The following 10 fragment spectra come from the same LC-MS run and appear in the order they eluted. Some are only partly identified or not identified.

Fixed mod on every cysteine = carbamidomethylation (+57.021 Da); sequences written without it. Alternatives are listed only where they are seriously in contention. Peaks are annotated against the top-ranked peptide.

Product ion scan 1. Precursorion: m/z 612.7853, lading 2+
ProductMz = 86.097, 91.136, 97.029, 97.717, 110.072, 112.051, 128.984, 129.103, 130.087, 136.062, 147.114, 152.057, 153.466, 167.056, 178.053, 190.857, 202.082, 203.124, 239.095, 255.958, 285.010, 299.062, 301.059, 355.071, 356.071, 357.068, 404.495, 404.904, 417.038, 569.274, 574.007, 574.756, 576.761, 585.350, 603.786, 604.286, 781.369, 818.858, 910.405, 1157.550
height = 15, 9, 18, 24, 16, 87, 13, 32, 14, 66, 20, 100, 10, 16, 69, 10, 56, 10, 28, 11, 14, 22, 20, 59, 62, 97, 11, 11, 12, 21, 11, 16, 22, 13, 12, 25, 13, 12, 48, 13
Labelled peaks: -
Match: none found

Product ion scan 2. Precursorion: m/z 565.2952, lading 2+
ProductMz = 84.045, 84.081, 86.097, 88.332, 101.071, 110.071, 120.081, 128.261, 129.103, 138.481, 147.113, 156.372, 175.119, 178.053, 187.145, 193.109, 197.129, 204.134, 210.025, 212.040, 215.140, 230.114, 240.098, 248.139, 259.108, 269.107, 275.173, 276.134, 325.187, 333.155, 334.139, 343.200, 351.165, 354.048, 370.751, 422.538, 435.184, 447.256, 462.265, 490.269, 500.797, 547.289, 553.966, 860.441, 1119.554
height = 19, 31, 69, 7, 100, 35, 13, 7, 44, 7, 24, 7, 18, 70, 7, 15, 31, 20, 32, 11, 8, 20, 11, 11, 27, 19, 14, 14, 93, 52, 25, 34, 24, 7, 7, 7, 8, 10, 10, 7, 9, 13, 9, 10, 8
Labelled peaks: -
Match: unknown

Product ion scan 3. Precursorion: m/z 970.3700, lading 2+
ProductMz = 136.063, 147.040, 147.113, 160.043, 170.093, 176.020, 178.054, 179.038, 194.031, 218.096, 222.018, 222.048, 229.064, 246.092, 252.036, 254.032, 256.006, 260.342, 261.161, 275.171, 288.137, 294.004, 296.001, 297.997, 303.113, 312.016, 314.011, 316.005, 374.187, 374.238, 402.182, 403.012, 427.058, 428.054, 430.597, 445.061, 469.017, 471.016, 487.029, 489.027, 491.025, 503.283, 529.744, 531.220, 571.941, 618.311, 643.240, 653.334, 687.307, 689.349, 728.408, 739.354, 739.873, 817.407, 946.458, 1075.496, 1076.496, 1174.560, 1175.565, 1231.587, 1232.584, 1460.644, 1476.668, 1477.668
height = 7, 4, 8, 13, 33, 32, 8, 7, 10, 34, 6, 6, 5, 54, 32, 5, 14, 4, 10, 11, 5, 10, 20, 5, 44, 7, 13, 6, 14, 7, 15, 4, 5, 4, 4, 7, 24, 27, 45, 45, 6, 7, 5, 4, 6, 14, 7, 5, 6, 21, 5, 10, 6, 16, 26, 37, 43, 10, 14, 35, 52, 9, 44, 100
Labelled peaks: -
Match: no confident match

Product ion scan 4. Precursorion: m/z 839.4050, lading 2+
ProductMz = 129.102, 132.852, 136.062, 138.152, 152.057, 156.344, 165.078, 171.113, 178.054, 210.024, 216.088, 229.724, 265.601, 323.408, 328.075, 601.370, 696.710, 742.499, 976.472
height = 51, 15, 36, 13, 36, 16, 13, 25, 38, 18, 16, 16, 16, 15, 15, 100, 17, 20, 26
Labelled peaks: -
Match: no reliable match

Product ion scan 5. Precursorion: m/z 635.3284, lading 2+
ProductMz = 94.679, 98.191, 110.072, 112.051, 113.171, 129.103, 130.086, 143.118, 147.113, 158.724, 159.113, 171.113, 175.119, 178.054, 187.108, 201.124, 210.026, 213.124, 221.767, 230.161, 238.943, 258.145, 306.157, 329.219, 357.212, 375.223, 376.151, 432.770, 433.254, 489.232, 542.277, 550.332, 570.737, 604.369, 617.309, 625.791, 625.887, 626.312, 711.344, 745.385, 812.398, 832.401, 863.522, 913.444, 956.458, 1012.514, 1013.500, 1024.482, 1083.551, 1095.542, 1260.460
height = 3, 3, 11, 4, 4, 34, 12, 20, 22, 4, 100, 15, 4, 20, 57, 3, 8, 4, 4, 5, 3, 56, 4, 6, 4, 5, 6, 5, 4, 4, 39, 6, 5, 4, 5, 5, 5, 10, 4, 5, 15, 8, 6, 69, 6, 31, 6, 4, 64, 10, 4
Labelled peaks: -
Match: not identified

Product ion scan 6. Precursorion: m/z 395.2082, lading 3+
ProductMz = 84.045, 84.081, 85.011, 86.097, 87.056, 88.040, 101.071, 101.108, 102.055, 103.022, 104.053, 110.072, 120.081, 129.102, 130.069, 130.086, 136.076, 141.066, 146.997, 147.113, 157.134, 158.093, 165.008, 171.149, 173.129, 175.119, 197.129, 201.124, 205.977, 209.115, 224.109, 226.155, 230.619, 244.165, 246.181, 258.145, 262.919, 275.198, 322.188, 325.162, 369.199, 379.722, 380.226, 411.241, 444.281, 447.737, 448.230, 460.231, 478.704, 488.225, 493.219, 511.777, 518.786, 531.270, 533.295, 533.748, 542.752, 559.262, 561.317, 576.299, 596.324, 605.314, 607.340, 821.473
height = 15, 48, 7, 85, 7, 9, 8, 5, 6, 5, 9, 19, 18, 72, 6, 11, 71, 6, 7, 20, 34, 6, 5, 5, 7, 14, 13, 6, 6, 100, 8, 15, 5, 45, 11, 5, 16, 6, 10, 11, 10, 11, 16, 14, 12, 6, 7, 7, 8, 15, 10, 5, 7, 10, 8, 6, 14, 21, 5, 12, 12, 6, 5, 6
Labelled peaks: y1+ +K 147.113; y2+ +P 244.165; y4+ +SL 444.281; y5+ +Y 607.340; y1-H2O+ 129.102; y1-NH3+ 130.086; y2-H2O+ 226.155; y9-H2O++ 518.786; b3-H2O+ 325.162; b4-H2O+ 488.225; b5-H2O+ 559.262; a1+ 102.055; internal GRYA 448.230; immonium E-H2O 84.045; immonium K-NH3 84.081; immonium L/I 86.097; immonium K 101.108; immonium Y 136.076
Match: EGRYAYSLPK
Estimated probability: 90%
Next best: none in contention

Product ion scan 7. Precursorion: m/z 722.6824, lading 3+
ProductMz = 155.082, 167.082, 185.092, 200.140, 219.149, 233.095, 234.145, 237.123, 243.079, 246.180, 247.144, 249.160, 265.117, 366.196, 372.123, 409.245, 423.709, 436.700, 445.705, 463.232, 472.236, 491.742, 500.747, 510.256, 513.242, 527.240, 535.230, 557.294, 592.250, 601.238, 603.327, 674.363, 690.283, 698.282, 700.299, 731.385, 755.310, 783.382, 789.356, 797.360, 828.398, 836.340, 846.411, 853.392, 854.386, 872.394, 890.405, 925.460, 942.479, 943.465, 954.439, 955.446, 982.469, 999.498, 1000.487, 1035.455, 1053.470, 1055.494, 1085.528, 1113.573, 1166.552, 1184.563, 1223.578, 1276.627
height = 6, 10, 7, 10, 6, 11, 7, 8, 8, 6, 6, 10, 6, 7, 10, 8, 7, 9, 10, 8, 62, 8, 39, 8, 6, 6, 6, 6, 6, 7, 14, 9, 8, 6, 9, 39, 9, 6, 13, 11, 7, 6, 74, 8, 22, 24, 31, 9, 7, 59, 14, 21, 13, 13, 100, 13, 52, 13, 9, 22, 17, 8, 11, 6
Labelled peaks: -
Match: unknown

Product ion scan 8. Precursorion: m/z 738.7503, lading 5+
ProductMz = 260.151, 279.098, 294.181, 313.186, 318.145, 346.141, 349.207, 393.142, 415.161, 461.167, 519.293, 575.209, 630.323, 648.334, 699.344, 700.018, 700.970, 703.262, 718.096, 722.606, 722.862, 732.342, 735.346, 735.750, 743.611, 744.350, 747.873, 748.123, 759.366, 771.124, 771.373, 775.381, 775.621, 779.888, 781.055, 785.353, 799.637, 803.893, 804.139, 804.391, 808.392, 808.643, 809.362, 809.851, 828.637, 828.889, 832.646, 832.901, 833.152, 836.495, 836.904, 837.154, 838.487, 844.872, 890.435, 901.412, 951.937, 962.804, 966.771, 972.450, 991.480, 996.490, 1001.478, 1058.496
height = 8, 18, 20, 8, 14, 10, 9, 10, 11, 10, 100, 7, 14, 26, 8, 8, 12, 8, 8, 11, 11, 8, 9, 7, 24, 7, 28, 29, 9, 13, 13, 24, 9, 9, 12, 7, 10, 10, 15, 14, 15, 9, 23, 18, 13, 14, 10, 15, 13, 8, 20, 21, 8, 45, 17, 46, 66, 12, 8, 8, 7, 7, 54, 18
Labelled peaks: -
Match: unknown

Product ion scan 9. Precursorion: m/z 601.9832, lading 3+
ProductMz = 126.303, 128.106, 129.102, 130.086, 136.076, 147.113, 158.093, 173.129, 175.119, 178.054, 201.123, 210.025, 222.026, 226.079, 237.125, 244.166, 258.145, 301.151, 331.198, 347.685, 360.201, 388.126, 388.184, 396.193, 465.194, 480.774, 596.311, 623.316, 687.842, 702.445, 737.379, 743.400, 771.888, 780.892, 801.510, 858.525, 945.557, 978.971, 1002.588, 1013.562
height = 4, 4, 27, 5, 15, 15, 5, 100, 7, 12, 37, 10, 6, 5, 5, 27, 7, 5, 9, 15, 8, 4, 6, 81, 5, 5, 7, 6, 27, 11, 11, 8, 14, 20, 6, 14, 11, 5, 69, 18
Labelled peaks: -
Match: no reliable match

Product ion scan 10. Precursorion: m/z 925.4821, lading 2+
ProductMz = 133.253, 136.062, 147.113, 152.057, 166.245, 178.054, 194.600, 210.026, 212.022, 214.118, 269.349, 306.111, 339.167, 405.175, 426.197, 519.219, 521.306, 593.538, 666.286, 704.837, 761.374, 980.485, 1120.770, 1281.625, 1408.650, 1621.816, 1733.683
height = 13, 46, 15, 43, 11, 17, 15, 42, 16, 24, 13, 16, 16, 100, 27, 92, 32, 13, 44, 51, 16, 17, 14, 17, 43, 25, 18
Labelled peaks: -
Match: none found

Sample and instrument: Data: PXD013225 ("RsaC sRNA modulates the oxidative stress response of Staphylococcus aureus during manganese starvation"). The sample analysed here came from Staphylococcus aureus. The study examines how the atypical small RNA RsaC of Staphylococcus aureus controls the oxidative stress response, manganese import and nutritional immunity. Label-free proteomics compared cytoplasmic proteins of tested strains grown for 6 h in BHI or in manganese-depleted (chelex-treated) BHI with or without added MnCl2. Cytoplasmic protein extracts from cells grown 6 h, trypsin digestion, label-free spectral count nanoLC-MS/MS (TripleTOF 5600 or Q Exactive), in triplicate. Experimental condition: material: cytoplasmic proteins; method: label-free nanoLC-MS/MS. The digesting enzyme was trypsin.